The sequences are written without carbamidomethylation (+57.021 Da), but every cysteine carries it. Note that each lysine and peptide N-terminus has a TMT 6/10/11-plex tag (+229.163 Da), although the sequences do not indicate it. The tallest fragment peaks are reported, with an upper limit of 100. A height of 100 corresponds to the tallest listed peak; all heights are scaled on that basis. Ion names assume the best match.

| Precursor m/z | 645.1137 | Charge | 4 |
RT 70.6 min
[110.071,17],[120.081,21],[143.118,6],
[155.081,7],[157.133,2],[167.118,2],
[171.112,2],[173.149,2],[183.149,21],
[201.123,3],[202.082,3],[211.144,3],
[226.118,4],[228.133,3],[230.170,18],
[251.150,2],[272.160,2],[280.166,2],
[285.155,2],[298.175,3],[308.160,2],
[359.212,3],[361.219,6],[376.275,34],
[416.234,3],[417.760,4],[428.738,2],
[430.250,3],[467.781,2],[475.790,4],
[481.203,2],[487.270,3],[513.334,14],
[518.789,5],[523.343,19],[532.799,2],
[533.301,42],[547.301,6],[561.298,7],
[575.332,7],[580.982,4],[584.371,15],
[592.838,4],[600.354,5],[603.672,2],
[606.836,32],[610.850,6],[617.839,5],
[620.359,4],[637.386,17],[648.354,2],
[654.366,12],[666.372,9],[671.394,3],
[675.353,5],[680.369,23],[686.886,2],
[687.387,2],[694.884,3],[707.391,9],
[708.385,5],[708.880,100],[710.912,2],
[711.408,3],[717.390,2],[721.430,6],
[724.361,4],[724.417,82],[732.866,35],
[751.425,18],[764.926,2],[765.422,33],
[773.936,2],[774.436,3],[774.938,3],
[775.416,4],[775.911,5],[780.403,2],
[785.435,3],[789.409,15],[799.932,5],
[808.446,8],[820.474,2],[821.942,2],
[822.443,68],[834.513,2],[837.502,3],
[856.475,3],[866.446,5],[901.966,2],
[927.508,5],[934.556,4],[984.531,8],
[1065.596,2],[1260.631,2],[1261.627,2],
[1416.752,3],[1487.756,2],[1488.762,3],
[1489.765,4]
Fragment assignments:
  120.081 imm F
  143.118 internal GI-CO
  171.112 internal GI
  183.149 internal PI-CO
  201.123 internal IS
  202.082 internal SN
  211.144 internal PI
  228.133 internal IN
  230.170 intact tag
  280.166 internal PIS-H2O
  285.155 internal GIN
  298.175 internal PIS
  359.212 b(1)
  376.275 y(1)
  430.250 b(2)
  467.781 y(6)++
  475.790 b(4)++
  523.343 y(2)
  533.301 b(5)++
  606.836 b(6)++
  620.359 y(3)-NH3
  637.386 y(3)
  680.369 b(7)++
  707.391 y(4)-NH3
  708.880 b(8)++
  724.417 y(4)
  765.422 b(9)++
  820.474 y(5)-NH3
  822.443 b(10)++
  837.502 y(5)
  927.508 b(12)++
  934.556 y(6)
  1065.596 b(5)
  1416.752 b(8)
Proposed peptide: EAYKDFFGINPISNFK (firm)
Monoisotopic mass: 2576.4247 Da | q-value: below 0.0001 | Organism: Mus musculus | Measured neutral mass: 2576.426 Da

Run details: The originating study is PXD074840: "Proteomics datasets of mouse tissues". The sample analysed here came from Mus musculus. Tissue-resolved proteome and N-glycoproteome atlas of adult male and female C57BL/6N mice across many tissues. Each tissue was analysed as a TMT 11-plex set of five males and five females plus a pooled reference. The sample: strain: C57BL/6N; sex: male and female mixed in TMT set. Digestion protease: trypsin. Recorded with HCD fragmentation (instrument: Orbitrap Exploris 240).